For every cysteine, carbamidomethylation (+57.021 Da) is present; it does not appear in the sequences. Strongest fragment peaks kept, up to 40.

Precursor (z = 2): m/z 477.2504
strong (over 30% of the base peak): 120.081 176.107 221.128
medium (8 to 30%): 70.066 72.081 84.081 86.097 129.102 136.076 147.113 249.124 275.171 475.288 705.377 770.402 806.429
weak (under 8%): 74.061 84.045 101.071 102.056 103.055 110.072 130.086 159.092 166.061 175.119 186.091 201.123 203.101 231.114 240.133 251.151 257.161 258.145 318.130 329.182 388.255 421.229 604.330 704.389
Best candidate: FTTESLQK (very high, 99%)
PTMs: none | Molecular formula: C42H68N10O15 | Precursor mass error: -0.3 ppm | Intensity explained: 74% | Cleavages seen: 7 of 7 | Organism: Verticillium dahliae | Neutral mass: 952.486 Da
Assigned peaks: imm(T) = 74.06 | imm(E-H2O) = 84.05 | imm(K-NH3) = 84.08 | imm(L/I) = 86.10 | imm(Q) = 101.07 | imm(E) = 102.06 | imm(F) = 120.08 | y1-H2O+ = 129.10 | y1-NH3+ = 130.09 | y1+ = 147.11 | int SL = 201.12 | int TT = 203.10 | a2+ = 221.13 | b2-H2O+ = 231.11 | b2+ = 249.12 | y2-H2O+ = 257.16 | y2-NH3+ = 258.15 | y2+ = 275.17 | int TES = 318.13 | int SLQ = 329.18 | y3+ = 388.26 | y4+ = 475.29 | y5+ = 604.33 | y6+ = 705.38 | y7+ = 806.43

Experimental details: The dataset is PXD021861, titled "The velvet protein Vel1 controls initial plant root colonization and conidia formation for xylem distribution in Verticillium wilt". Species of origin: Verticillium dahliae JR2. The study characterises the four velvet proteins of the plant-pathogenic fungus Verticillium dahliae (Vel1, Vel2, Vel3, Vos1) in development, secondary metabolism and tomato infection. For the proteomics part, GFP-tagged velvet proteins were affinity-purified from vegetative mycelium with GFP-Trap beads and compared with free GFP and wild-type controls to find interaction partners. Sample conditions: strain: JR2; material: mycelium; medium: potato dextrose medium; time: 72 h growth; extract: GFP-Trap affinity pull-down. Digestion was done with trypsin. The mass spectrometer was Q Exactive HF. Fragments with a clear isotope pattern were recalculated as singly charged ions.